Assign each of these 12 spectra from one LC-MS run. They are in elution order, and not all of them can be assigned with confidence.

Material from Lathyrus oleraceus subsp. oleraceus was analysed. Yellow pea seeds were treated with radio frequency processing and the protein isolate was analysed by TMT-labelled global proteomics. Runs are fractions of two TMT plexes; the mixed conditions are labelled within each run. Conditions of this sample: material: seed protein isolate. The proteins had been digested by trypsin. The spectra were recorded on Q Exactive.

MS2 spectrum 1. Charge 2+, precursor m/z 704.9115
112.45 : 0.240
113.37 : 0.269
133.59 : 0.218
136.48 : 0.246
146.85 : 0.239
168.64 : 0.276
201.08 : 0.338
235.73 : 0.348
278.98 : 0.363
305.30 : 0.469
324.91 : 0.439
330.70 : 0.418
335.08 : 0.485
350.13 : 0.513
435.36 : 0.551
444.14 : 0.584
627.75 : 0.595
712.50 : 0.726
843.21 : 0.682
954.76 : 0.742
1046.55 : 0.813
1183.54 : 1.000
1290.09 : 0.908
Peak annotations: none
Match: none found

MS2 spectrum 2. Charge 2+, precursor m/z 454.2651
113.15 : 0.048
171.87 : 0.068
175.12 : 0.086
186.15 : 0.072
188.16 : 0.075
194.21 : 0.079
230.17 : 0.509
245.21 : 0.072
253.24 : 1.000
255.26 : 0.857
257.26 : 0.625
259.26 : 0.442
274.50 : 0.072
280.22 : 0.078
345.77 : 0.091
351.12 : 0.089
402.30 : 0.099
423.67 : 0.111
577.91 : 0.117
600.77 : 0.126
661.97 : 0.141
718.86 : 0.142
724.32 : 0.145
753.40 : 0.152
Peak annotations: none
Match: no reliable match

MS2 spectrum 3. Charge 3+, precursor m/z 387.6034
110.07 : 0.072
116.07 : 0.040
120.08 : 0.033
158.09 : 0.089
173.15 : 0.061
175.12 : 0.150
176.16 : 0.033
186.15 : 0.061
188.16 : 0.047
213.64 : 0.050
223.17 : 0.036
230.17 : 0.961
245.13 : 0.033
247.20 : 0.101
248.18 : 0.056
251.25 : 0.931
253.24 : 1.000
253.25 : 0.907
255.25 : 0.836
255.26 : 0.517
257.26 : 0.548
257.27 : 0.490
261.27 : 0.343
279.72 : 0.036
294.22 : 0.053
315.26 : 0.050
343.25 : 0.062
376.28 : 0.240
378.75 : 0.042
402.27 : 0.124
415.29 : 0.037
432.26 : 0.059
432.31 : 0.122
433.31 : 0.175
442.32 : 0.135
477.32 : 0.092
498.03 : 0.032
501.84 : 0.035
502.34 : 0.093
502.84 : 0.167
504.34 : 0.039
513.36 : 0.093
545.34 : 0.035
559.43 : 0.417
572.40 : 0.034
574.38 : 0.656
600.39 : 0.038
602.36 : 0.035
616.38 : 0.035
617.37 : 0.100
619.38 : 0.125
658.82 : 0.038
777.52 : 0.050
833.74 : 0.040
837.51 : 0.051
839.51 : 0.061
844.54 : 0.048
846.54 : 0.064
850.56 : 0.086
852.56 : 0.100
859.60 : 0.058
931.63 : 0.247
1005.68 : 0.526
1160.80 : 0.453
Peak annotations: none
Match: unassigned

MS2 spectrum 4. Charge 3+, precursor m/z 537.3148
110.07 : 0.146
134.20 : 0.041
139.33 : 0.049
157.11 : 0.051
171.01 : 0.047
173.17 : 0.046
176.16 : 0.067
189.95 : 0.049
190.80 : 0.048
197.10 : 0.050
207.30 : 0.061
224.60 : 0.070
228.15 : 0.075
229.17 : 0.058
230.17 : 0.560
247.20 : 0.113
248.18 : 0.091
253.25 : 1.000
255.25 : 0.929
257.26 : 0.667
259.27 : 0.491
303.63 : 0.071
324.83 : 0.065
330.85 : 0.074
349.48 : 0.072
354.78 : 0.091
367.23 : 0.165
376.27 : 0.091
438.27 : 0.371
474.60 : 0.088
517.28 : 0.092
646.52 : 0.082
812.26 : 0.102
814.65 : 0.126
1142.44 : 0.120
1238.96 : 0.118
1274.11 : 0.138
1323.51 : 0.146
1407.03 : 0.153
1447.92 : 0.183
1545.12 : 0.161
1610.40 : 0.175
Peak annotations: none
Match: no reliable match

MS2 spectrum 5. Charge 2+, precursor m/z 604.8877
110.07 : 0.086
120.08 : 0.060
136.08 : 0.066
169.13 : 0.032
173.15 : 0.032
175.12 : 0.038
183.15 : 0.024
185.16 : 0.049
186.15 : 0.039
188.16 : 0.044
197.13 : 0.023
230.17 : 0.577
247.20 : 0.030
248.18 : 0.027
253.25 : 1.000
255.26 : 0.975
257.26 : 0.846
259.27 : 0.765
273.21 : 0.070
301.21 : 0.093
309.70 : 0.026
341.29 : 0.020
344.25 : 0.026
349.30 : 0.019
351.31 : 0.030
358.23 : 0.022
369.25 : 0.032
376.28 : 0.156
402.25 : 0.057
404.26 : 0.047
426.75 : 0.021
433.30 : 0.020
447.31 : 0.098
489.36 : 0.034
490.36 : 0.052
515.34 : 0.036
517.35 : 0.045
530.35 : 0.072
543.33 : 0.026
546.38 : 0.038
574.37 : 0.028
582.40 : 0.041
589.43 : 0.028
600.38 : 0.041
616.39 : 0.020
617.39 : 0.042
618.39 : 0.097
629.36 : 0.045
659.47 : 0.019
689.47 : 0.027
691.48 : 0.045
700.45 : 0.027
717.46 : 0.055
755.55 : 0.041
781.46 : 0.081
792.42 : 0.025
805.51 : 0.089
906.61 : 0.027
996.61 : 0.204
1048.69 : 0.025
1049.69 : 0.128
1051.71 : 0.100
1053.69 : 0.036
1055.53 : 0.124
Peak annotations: none
Match: unidentified

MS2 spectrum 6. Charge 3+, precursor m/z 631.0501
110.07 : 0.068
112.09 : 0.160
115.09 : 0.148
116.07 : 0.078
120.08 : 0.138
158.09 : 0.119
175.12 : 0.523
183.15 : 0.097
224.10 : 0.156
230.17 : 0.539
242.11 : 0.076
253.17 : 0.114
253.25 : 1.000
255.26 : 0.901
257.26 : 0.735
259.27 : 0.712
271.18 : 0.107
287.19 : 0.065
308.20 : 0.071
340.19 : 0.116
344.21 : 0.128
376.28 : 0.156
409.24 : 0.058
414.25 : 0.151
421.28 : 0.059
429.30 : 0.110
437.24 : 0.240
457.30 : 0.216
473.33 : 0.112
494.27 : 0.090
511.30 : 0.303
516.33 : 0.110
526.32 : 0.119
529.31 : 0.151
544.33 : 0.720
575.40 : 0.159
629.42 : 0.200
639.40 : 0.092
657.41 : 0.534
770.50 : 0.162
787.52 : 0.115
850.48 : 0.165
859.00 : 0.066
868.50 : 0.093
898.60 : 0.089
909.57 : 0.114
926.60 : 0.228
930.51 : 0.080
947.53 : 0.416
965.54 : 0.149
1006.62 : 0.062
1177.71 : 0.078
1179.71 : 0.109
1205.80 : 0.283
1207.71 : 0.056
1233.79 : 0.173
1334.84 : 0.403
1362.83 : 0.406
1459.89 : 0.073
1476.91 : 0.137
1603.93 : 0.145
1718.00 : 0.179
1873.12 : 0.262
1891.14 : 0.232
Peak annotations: none
Match: unidentified

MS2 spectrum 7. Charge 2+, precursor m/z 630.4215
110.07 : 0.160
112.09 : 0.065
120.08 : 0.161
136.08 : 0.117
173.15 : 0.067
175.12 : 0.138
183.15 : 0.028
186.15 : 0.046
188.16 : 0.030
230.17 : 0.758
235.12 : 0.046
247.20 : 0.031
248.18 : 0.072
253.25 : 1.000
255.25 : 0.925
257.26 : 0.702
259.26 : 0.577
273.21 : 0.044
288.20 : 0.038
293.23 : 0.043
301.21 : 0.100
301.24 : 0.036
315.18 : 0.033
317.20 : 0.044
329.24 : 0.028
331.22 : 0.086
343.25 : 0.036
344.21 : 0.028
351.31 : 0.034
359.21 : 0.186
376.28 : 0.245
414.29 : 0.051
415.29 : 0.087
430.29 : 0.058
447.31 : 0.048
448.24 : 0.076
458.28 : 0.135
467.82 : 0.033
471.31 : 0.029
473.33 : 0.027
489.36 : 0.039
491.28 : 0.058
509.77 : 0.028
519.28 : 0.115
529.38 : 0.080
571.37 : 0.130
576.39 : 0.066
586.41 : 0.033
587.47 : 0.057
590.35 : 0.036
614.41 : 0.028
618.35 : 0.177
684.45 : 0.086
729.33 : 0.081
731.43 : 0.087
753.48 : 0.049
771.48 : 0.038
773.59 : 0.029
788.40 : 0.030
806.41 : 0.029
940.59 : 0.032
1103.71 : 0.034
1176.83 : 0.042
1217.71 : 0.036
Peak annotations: 376.28 y1 +K[TMT6plex]; 489.36 y2 +L; 576.39 y3 +S; 359.21 b1 +[TMT6plex]-E; 458.28 b2 +V; 571.37 b3 +L; 684.45 b4 +L; 771.48 b5 +S; 753.48 b5-H2O; 331.22 a1; 430.29 a2; 230.17 intact tag
Match: [TMT6plex]-EVLLSLK[TMT6plex], 0.75

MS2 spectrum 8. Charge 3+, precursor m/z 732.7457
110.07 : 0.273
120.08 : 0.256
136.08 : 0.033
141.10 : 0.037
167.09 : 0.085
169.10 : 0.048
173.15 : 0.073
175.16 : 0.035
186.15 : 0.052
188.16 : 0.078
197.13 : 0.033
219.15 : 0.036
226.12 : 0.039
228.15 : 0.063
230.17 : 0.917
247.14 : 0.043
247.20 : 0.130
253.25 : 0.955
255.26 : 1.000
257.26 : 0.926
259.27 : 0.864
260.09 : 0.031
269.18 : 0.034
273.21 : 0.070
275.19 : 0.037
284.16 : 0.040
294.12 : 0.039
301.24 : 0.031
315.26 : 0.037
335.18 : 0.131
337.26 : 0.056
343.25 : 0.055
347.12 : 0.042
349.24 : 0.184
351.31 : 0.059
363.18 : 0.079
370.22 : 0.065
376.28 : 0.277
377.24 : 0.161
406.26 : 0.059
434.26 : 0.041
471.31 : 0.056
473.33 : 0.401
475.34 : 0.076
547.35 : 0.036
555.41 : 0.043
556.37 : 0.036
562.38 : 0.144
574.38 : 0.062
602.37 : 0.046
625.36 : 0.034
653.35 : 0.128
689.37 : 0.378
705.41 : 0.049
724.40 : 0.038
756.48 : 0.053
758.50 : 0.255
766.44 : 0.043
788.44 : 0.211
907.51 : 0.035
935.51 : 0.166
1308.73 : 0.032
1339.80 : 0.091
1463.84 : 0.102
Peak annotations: none
Match: no reliable match

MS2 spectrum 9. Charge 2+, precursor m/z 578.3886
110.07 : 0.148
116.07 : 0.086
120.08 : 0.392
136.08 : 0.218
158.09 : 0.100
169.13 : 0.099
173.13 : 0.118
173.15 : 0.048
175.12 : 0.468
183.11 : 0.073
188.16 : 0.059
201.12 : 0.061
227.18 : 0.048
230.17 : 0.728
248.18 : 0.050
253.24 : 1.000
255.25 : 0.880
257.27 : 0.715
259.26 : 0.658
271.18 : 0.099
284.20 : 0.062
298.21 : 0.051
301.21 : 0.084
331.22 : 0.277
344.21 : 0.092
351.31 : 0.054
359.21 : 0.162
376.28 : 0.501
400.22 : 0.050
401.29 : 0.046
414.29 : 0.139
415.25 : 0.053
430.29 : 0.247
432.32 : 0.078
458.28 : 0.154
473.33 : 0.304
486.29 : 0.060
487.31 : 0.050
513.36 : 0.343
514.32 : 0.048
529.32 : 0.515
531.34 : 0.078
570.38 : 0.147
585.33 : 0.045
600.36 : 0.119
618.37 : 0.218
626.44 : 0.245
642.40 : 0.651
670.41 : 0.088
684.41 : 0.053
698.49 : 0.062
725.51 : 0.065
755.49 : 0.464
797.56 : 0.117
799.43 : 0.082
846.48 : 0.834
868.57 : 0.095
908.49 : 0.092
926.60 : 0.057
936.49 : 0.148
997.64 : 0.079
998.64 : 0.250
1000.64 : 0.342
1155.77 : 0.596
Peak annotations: 175.12 y1 +R; 401.29 y3 +LI; 698.49 y6 +ALL; 797.56 y7 +V; 359.21 b1 +[TMT6plex]-E; 458.28 b2 +V; 529.32 b3 +A; 642.40 b4 +L; 755.49 b5 +L; 868.57 b6 +L; 158.09 y1-NH3; 271.18 y2-NH3; 331.22 a1; 430.29 a2; 1155.77 precursor; 284.20 int. VAL; 298.21 int. ALL; 230.17 intact tag
Match: [TMT6plex]-EVALLLIR, 0.95

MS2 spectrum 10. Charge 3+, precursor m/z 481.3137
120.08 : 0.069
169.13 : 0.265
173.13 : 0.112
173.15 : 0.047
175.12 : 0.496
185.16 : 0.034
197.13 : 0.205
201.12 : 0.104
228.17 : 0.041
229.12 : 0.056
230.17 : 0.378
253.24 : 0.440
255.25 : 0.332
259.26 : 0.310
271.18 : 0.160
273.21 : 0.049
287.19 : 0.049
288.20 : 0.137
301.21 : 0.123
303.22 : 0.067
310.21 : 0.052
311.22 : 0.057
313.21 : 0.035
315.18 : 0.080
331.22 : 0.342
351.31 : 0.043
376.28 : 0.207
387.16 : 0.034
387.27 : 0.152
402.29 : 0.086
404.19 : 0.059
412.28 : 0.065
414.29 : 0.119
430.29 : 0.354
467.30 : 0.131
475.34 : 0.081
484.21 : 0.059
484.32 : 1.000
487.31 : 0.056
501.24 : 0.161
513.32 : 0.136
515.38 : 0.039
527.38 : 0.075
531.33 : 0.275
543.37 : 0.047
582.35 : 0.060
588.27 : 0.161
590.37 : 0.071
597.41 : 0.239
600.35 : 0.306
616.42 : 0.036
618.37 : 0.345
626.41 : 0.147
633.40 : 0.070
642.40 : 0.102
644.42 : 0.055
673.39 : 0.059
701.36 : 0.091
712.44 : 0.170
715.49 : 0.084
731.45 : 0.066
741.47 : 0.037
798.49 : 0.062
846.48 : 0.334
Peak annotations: 175.12 y1 +R; 288.20 y2 +I; 531.33 y4 +SR; 644.42 y5 +L; 798.49 b5; 271.18 y2-NH3; 513.32 y4-H2O; 626.41 y5-H2O; 230.17 intact tag
Match: [TMT6plex]-VDRVVLSRIR, 0.20 or [TMT6plex]-LLSTAINLVLR, 0.15
The fragments do not clearly separate these candidates.
Likely also present: [TMT6plex]-TVTSLDLPVLR [z=3] - 387.27 y3; 430.29 b2; 484.32 y4; 597.41 y5; 618.37 b4; 712.44 y6; 731.45 b5; 846.48 b6

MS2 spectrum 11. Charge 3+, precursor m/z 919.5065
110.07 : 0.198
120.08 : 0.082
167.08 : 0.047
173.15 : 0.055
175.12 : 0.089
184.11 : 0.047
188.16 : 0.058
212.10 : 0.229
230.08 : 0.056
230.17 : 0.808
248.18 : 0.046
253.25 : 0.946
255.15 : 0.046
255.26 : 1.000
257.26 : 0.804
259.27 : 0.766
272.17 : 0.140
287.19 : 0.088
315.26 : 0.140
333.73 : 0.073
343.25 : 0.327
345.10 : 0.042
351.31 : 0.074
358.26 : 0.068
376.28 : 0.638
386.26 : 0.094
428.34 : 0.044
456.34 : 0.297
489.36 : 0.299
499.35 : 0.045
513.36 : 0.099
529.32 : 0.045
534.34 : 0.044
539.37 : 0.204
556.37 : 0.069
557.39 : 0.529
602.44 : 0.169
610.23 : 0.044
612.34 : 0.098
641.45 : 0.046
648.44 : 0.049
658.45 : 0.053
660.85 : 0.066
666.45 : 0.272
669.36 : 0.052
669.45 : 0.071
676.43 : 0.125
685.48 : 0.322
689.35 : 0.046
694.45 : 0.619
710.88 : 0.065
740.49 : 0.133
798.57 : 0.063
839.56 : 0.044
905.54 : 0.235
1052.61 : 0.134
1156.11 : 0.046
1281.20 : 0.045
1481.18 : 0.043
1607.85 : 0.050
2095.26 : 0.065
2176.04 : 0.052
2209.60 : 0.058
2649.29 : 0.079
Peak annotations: none
Match: no confident match
Some peaks fit a peptide that may have been co-isolated: [TMT6plex]-IITHPNFNGNTLDNDIM[Oxidation]LIK[TMT6plex] [z=3] - 376.28 y1; 456.34 b2; 489.36 y2; 557.39 b3; 602.44 y3; 694.45 b4; 905.54 b6; 1052.61 b7

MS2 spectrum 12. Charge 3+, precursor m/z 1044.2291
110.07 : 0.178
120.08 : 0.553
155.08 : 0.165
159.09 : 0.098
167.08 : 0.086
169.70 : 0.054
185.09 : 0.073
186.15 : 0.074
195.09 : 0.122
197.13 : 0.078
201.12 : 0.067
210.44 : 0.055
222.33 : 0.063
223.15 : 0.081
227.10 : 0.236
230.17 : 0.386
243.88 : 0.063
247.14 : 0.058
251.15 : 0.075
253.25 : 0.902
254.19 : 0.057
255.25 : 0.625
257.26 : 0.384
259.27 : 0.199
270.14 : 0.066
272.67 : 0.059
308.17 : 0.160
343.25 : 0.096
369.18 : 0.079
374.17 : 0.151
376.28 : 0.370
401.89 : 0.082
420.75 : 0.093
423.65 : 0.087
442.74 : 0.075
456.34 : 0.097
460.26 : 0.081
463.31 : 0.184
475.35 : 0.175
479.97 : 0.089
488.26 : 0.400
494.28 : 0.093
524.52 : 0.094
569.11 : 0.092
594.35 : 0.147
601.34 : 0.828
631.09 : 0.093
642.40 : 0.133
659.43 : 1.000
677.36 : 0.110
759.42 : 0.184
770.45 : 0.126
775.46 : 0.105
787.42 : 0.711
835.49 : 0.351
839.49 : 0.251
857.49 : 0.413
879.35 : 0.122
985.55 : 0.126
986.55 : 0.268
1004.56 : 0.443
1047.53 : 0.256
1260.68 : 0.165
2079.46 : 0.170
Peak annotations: 376.28 y1 +K[TMT6plex]; 463.31 y2 +S; 594.35 y3 +M; 835.49 y5 +IQ; 488.26 b2 +[TMT6plex]-EE; 601.34 b3 +L; 787.42 b4 +W; 1047.53 b6 +PY; 223.15 y2-H2O 2+; 460.26 a2; 759.42 a4; 308.17 int. IGH; 374.17 int. PEF; 110.07 imm. H; 120.08 imm. F; 159.09 imm. W; 230.17 intact tag
Match: [TMT6plex]-EELWPYIPEFVDGAIGHIIQMSK[TMT6plex], 0.90
Likely also present: [TMT6plex]-LLADQSFVSSILASLPGVDPNDPSVK[TMT6plex] [z=3] - 456.34 b2; 475.35 y2; 642.40 b4; 659.43 y4; 857.49 b6; 985.55 y7; 1004.56 b7